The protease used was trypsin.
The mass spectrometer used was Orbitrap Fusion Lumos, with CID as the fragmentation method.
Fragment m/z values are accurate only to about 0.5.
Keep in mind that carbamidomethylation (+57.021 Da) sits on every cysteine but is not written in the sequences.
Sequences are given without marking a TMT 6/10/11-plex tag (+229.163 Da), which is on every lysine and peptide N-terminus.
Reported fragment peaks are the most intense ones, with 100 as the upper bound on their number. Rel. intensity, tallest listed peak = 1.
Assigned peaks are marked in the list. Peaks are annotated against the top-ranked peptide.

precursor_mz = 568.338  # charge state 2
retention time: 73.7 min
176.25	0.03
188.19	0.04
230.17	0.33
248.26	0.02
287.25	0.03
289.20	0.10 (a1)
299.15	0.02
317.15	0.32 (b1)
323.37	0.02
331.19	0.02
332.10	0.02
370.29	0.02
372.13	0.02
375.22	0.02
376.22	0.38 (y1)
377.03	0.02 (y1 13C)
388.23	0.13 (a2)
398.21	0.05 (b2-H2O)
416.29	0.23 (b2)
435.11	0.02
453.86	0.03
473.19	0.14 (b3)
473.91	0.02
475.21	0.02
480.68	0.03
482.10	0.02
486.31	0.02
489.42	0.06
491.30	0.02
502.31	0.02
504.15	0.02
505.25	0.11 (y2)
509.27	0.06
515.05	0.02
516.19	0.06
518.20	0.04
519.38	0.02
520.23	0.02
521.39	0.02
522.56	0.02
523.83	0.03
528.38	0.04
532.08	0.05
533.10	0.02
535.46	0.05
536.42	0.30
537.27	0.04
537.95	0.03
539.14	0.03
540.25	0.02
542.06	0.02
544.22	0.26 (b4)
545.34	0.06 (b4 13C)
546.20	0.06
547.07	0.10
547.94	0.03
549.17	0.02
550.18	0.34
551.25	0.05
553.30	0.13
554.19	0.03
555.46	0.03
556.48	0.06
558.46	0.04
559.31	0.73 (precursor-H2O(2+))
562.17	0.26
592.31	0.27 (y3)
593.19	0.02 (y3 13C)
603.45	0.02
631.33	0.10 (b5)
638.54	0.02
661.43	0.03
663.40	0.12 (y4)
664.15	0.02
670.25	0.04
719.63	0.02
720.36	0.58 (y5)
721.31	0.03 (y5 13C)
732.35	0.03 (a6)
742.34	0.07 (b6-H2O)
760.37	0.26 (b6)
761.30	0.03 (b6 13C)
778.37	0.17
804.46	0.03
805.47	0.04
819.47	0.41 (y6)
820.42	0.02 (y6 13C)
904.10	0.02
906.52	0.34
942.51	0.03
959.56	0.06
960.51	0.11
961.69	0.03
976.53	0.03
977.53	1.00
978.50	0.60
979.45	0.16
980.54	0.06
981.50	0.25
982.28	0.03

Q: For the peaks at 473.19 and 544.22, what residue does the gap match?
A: The gap is 71.03, which matches alanine (A), residue mass 71.04.

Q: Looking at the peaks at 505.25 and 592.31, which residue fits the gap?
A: The interval measures 87.06 and matches serine (S), residue mass 87.03.

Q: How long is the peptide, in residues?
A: A total of 7 residues.

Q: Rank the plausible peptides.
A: SVGASEK
ID confidence: almost certain

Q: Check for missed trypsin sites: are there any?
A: Zero.